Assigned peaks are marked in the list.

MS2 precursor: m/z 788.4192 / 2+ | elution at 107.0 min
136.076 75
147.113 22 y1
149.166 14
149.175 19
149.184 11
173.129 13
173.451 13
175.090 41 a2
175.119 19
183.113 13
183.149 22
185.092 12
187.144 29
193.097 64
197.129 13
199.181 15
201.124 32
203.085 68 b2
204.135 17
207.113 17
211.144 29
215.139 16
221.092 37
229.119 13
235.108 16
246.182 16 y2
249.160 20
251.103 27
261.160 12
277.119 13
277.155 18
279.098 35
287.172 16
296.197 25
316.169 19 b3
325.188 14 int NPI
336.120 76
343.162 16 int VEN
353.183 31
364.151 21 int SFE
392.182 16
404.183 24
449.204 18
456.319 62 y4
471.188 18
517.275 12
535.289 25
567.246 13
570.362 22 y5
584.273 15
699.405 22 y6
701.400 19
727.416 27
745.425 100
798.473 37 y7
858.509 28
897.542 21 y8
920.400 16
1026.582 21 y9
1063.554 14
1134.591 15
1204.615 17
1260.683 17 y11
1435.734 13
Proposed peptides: {"MALSFEVVENPIVK": 0.90}
Chemical formula: C72H118N16O21S
Precursor error: -8.9 ppm
Bond coverage: 10 of 13
Organism: Fusobacterium nucleatum
Measured neutral mass: 1574.824 Da
Order taken from the database: M1-A2, S4-F5, P11-I12

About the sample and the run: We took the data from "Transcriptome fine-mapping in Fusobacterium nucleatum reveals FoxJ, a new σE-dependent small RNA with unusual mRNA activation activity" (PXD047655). Sample origin: Fusobacterium nucleatum subsp. nucleatum ATCC 23726. Proteolytic enzyme: trypsin. MS2 spectra: HCD, acquired on Orbitrap Fusion.